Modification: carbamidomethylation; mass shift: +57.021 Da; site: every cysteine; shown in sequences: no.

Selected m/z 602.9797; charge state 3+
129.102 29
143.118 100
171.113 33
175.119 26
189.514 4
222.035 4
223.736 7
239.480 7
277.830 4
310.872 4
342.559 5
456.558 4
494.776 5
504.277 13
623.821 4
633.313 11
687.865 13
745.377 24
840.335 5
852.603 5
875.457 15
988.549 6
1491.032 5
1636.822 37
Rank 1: AVFDKEELGGKETVER
How sure: 99%
Runners-up: n/a
PTMs: none | Calculated monoisotopic mass: 1805.9159 Da | Precursor mass error: +0.7 ppm | Share of listed intensity explained: 77% | Backbone bonds with an ion: 9 of 15 | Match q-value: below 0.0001 | Source protein: 3-hydroxy-3-methylglutaryl coenzyme A reductase (mvaA, A0A060HJ69) | Protein positions: 222-237 | Precursor neutral mass: 1805.917 Da | Residues whose order the peaks leave open: A1-V2, G9-K11, T13-E15
Marked peaks:
a2: 143.118
b2: 171.113
y1: 175.119
y9^2: 494.776
y4: 504.277
y11^2: 623.821
y5: 633.313
y12^2: 687.865
y13^2: 745.377
y8: 875.457
y9: 988.549
y14: 1636.822

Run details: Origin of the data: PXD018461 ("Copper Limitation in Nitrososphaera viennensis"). Taxon: Nitrososphaera viennensis EN76. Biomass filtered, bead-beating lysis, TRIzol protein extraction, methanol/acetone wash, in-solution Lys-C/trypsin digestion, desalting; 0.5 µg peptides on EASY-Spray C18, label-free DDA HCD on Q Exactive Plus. The sample: strain: EN76; material: cells; treatment: copper limitation (TETA chelator); time: 13 days; extract: TRIzol protein extract. Proteins were subjected to digestion with trypsin. Mass spectrometer used: Q Exactive Plus. Where isotope peaks gave a fragment's charge, it was converted to its singly charged m/z.